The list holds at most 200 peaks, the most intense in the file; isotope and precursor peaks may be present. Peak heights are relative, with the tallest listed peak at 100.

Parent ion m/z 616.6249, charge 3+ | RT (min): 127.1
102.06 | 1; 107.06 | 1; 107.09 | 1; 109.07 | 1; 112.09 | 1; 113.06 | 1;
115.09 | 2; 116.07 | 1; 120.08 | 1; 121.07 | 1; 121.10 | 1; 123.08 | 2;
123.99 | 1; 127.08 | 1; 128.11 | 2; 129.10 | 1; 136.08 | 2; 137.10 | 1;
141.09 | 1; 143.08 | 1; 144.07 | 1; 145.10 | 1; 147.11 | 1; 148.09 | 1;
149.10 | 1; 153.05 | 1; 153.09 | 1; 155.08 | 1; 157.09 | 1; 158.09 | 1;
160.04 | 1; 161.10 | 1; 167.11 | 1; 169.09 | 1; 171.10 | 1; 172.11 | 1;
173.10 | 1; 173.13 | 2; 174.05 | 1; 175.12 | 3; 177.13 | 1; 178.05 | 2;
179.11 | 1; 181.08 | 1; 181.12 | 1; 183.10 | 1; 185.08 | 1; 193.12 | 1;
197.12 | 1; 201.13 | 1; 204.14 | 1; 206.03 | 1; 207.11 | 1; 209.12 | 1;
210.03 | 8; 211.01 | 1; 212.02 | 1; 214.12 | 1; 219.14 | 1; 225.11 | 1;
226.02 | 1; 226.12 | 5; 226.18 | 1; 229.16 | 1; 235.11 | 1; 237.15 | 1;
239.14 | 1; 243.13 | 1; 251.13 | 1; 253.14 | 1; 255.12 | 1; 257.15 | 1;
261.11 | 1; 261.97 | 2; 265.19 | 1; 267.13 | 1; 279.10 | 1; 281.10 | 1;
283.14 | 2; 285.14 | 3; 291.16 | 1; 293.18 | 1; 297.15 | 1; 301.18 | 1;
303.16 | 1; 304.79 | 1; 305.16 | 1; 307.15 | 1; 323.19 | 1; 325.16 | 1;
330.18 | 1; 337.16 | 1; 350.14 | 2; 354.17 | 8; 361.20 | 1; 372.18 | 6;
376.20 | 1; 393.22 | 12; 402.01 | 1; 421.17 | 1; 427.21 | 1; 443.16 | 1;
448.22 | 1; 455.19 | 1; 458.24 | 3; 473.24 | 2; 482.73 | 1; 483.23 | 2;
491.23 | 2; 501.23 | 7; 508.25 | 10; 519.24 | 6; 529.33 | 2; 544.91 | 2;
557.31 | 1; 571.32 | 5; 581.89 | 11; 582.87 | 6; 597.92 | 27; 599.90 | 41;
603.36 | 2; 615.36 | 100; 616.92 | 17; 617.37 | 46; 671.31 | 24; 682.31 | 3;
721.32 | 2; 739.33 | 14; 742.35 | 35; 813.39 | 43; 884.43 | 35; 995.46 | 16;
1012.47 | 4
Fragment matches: y1 175.12, y3 393.22, y3^2 197.12, y4 508.25, y5 671.31, y6 742.35, y7 813.39, y8 884.43, b2 285.14, b3 372.18, b4 519.24, b5 682.31, b6 739.33, y1-NH3 158.09, y2-NH3 305.16, y3-NH3 376.20, y9-NH3 995.46, b2-H2O 267.13, b3-H2O 354.17, b4-H2O 501.23, b6-H2O 721.32, a1 128.11, a2 257.15, AA-CO internal 115.09, AA internal 143.08, GP internal 155.08, SF-CO internal 207.11, AAA internal 214.12, PQ internal 226.12, SF internal 235.11, YD internal 279.10, GPQ internal 283.14, PQA internal 297.15, AYD internal 350.14, AAYD internal 421.17, SFYG internal 455.19, immonium E 102.06, immonium R-NH3 112.09, immonium F 120.08, immonium Y 136.08
Peptide: [Acetyl]-LESFYGPQAAAYDAFR
P(correct): 90%
Molecular formula: C86H118N20O26 | Bonds covered: 12 of 15 | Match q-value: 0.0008 | Protein: Betaine lipid synthase (BTA1, Q6DN05) | Residues: 51-66 | Species: Chlamydomonas reinhardtii | Order not fixed by the main ion series: L1-E2, P7-Q8, A14-F15

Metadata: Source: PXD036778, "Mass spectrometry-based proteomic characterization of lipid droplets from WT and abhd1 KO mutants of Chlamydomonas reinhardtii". Taxon: Chlamydomonas reinhardtii. Lipid droplets isolated by sucrose gradient flotation from French-press lysed N-starved cells, detergent and salt washed, trypsin digested, nanoLC-MS/MS on Q Exactive HF, label-free. The sample: material: isolated lipid droplets; treatment: nitrogen starvation; genotype: abhd1-1 knockout. The peptides result from digestion with trypsin. Spectrometer: Q Exactive HF.